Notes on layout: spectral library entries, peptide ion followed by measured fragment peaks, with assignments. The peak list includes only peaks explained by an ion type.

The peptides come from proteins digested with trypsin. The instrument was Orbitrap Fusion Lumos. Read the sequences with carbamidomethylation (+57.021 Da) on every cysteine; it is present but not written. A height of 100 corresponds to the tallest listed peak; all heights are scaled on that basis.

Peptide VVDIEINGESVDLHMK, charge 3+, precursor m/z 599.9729
```
102.055 | 6 [immonium E]
110.071 | 4 [immonium H]
129.102 | 3 [y1-H2O]
147.112 | 6 [y1]
171.149 | 100 [a2]
172.072 | 4 [int(NG)]
199.144 | 30 [b2]
201.123 | 68 [int(DI-CO)]
215.103 | 4 [int(VD)]
215.139 | 18 [int(IE-CO)]
225.124 | 4 [int(IE-H2O)]
228.134 | 5 [int(IN)]
229.118 | 37 [int(DI)]
243.134 | 16 [int(IE)]
251.150 | 4 [int(LH)]
269.105 | 7 [int(HM)]
278.153 | 12 [y2]
301.114 | 4 [int(NGE)]
314.171 | 28 [b3]
328.187 | 6 [int(VDI)]
340.152 | 3 [int(DIE-H2O)]
358.160 | 57 [int(DIE)]
366.175 | 5 [int(DLH)]
399.261 | 3 [a4]
427.255 | 3 [b4]
457.228 | 13 [int(VDIE)]
471.243 | 8 [int(DIEI)]
528.297 | 24 [y4]
556.299 | 6 [b5]
556.755 | 3 [y10-NH3^2]
643.322 | 33 [y5]
742.392 | 11 [y6]
829.420 | 80 [y7]
940.455 | 3 [y8-H2O]
958.466 | 12 [y8]
997.479 | 3 [y9-H2O]
1015.486 | 54 [y9]
1111.524 | 3 [y10-H2O]
1112.509 | 10 [y10-NH3]
1129.528 | 84 [y10]
1242.612 | 33 [y11]
1353.645 | 5 [y12-H2O]
1354.641 | 6 [y12-NH3]
1371.664 | 4 [y12]
```
Match confidence: high, 99%

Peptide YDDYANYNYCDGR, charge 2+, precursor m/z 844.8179
```
136.076 | 100 [immonium Y]
158.092 | 4 [y1-NH3]
175.118 | 5 [y1]
186.086 | 2 [int(AN)]
207.113 | 7 [int(YA-CO)]
231.060 | 3 [int(DD)]
232.140 | 55 [y2]
235.107 | 6 [int(YA)]
250.118 | 3 [int(NY-CO)]
251.102 | 36 [a2]
261.087 | 3 [b2-H2O]
278.113 | 7 [int(NY)]
279.097 | 32 [b2]
347.166 | 7 [y3]
349.149 | 3 [int(YAN)]
350.136 | 4 [int(DYA)]
376.115 | 5 [b3-H2O]
394.124 | 72 [b3]
465.161 | 10 [int(DDYA)]
490.171 | 3 [y4-NH3]
507.198 | 17 [y4]
529.194 | 10 [a4]
557.190 | 4 [b4]
628.228 | 2 [b5]
670.260 | 22 [y5]
725.248 | 4 [b6-NH3]
742.271 | 3 [b6]
767.275 | 8 [y6-NH3]
784.303 | 52 [y6]
947.365 | 52 [y7]
1044.388 | 10 [y8-NH3]
1061.408 | 71 [y8]
1115.427 | 8 [y9-NH3]
1132.444 | 75 [y9]
1295.511 | 11 [y10]
1393.507 | 2 [y11-NH3]
1410.539 | 14 [y11]
```
Match confidence: high, 99%

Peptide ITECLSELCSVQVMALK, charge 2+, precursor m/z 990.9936
```
129.102 | 12 [y1-H2O]
130.086 | 9 [y1-NH3]
133.043 | 26 [immonium C(cam)]
147.113 | 24 [y1]
187.144 | 24 [a2]
197.128 | 48 [b2-H2O]
215.139 | 33 [b2]
228.134 | 9 [int(VQ)]
231.096 | 15 [int(TE)]
246.127 | 33 [int(CL-CO)]
260.196 | 24 [y2]
272.069 | 25 [int(EC-H2O)]
274.121 | 32 [int(CL)]
290.079 | 31 [int(EC)]
312.154 | 18 [int(LSE-H2O)]
315.165 | 14 [int(SVQ)]
326.170 | 40 [b3-H2O]
330.166 | 13 [int(LSE)]
331.233 | 38 [y3]
343.141 | 16 [int(CLS-H2O)]
361.153 | 17 [int(CLS)]
385.153 | 19 [int(ECL-H2O)]
391.127 | 44 [int(TEC)]
403.164 | 15 [int(ECL)]
430.214 | 11 [int(QVMA)]
462.273 | 70 [y4]
475.196 | 16 [int(CSVQ)]
476.214 | 14 [a4]
486.200 | 12 [b4-H2O]
490.197 | 19 [int(ECLS)]
504.210 | 32 [b4]
561.342 | 43 [y5]
599.287 | 9 [b5-H2O]
689.400 | 41 [y6]
788.475 | 12 [y7]
815.358 | 10 [b7-H2O]
833.369 | 8 [b7]
875.502 | 41 [y8]
1035.530 | 88 [y9]
1148.615 | 61 [y10]
1277.658 | 28 [y11]
1364.686 | 100 [y12]
1477.762 | 27 [y13]
1637.789 | 10 [y14]
```
Match confidence: high, 99%

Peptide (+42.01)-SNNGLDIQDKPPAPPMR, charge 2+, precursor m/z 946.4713
```
175.119 | 5 [y1]
201.122 | 2 [int(LD-CO)]
226.082 | 6 [b2-H2O]
229.092 | 3 [int(NN)]
229.118 | 1 [int(LD)]
242.150 | 2 [int(IQ)]
244.092 | 4 [b2]
244.128 | 1 [int(DK)]
266.149 | 2 [int(PPA)]
330.141 | 1 [a3]
341.109 | 3 [b3-NH3]
357.176 | 3 [int(DIQ)]
358.135 | 9 [b3]
372.188 | 3 [int(QDK)]
397.145 | 3 [b4-H2O]
398.129 | 6 [b4-NH3]
400.181 | 5 [int(NGLD)]
403.211 | 4 [y3]
415.156 | 33 [b4]
472.204 | 2 [int(DIQD)]
482.249 | 2 [y4-H2O]
483.233 | 11 [y4-NH3]
500.264 | 37 [y4]
511.212 | 4 [b5-NH3]
528.239 | 6 [b5]
571.302 | 4 [y5]
625.251 | 4 [b6-H2O]
626.241 | 10 [b6-NH3]
643.266 | 5 [b6]
668.354 | 17 [y6]
748.380 | 8 [y7-NH3]
756.344 | 2 [b7]
765.406 | 100 [y7]
893.500 | 35 [y8]
1008.528 | 14 [y9]
1119.564 | 7 [y10-NH3]
1136.585 | 17 [y10]
1249.668 | 9 [y11]
1347.667 | 3 [y12-NH3]
1364.697 | 18 [y12]
1534.808 | 3 [y14]
```
Match confidence: high, 99%

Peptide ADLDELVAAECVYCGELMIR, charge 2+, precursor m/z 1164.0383
```
175.119 | 19 [y1]
187.071 | 6 [b2]
201.123 | 6 [int(DL-CO)]
217.083 | 3 [int(DE-CO)]
229.118 | 10 [int(DL)]
243.134 | 6 [int(EL)]
245.077 | 20 [int(DE)]
288.202 | 3 [y2]
300.155 | 11 [b3]
340.151 | 4 [int(LDE-H2O)]
344.145 | 10 [int(DLD)]
358.160 | 40 [int(LDE)]
415.180 | 16 [b4]
419.243 | 9 [y3]
457.228 | 5 [int(DELV)]
471.245 | 3 [int(LDEL)]
473.188 | 8 [int(DLDE)]
526.211 | 5 [b5-H2O]
532.327 | 18 [y4]
544.225 | 24 [b5]
629.315 | 5 [a6]
657.307 | 14 [b6]
718.393 | 15 [y6]
756.377 | 6 [b7]
878.418 | 11 [y7]
1041.479 | 36 [y8]
1140.554 | 16 [y9]
1300.577 | 50 [y10]
1429.623 | 48 [y11]
1500.674 | 22 [y12]
1571.697 | 100 [y13]
```
Match confidence: high, 99%

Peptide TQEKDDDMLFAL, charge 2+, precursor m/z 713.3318
```
104.053 | 8 [immonium M]
120.081 | 100 [immonium F]
132.102 | 15 [y1]
191.118 | 18 [int(FA-CO)]
203.139 | 27 [y2]
219.112 | 21 [int(FA)]
230.113 | 11 [b2]
233.164 | 4 [int(LF-CO)]
261.159 | 4 [int(LF)]
332.197 | 2 [y3-H2O]
346.087 | 3 [int(DDD)]
350.207 | 4 [y3]
359.156 | 7 [b3]
362.102 | 2 [int(DDM)]
474.181 | 3 [int(KDDD)]
477.128 | 6 [int(DDDM)]
487.251 | 2 [b4]
602.282 | 4 [b5]
717.305 | 4 [b6]
814.315 | 4 [b7-H2O]
832.329 | 27 [b7]
935.374 | 9 [a8]
963.370 | 63 [b8]
1048.460 | 12 [a9]
1058.440 | 10 [b9-H2O]
1076.454 | 56 [b9]
1205.506 | 2 [b10-H2O]
```
Match confidence: high, 99%